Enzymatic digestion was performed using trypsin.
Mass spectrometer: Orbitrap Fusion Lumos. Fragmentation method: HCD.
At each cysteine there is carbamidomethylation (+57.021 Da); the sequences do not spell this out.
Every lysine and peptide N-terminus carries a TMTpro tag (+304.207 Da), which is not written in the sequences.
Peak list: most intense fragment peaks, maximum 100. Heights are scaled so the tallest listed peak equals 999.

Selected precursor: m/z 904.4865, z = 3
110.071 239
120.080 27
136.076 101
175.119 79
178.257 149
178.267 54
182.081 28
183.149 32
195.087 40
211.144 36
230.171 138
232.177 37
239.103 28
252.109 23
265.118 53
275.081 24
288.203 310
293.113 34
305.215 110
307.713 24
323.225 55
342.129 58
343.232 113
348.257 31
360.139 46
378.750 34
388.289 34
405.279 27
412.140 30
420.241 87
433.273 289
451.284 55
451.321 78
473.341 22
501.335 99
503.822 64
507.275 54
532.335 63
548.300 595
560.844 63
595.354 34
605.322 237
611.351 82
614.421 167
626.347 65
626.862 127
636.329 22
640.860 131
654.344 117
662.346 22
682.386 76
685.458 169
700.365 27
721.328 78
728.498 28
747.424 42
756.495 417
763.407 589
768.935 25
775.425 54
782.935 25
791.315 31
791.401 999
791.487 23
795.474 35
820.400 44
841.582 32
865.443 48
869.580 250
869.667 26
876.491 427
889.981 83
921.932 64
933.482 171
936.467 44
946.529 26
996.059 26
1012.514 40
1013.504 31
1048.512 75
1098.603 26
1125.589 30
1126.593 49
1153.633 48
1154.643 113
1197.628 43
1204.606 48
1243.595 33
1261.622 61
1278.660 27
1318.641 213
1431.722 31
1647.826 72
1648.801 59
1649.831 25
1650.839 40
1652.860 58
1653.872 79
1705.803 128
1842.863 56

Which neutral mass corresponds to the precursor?
The expression (m/z − 1.00728) × 3 evaluates to 2710.438 Da.

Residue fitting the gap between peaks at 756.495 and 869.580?
The difference is 113.085, which corresponds to leucine or isoleucine (L/I), residue mass 113.084.

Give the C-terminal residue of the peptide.
That is arginine (R).

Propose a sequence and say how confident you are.
PVIAAIHGGCIGGGVDLVSACDIR
Probability correct: 0.99
Other contenders: none

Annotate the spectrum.
110.071 imm. H, 175.119 y1+, 252.109 internal HGG, 275.081 internal GGC, 288.203 y2+, 305.215 tag ion, 412.140 internal HGGC, 473.341 a2+, 501.335 b2+, 503.822 b7++, 532.335 b8++, 560.844 b9++, 614.421 b3+, 640.860 b10++, 685.458 b4+, 721.328 y6+, 728.498 a5+, 756.495 b5+, 782.935 b14++, 820.400 y7+, 841.582 a6+, 869.580 b6+, 889.981 b16++, 921.932 y18++, 933.482 y8+, 946.529 b17++, 996.059 b18++, 1048.512 y9+, 1204.606 y11+, 1261.622 y12+, 1318.641 y13+, 1431.722 y14+, 1705.803 y17+, 1842.863 y18+